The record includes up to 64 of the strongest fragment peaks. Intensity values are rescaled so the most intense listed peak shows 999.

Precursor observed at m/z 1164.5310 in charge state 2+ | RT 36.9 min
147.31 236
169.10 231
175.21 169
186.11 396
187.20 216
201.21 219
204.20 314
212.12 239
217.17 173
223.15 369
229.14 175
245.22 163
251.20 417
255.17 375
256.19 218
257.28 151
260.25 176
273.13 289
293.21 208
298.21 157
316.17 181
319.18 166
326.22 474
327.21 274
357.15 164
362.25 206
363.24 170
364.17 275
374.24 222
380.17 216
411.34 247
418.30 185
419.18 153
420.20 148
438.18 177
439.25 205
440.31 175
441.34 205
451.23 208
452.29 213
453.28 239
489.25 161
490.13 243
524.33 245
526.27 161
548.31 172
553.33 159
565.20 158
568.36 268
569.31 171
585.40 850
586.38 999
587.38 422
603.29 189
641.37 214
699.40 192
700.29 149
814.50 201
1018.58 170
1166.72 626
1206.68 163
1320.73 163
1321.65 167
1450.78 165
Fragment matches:
- y2, 260.25
- y3, 374.24
- y5, 585.40
- y6, 699.40
- y11²⁺, 603.29
- b2, 186.11
- b3, 273.13
- b5, 565.20
- y5-NH3, 568.36
- b2-NH3, 169.10
- b3-H2O, 255.17
- b5-NH3, 548.31
- a3, 245.22
Top hit: GQSYEAMLENSTGFNNPNNIK
Estimated probability: 90%
Molecular formula: C98H150N28O36S
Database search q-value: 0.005
Protein: Tetratricopeptide repeat protein 14 homolog isoform X1 (LOC726093, A0A7M7IQK5)
Residues the ladder does not order: G1-Q2, Y4-E5, A6-N10, S11-N15, P17-N18, I20-K21

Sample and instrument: Organism: Apis mellifera. The sample: material: hemocytes; extract: cell-surface tryptic shaving peptides. Proteins were digested with trypsin. These are HCD spectra acquired on Orbitrap Exploris 240. Fragments were measured at unit resolution, so match them within 0.5 m/z.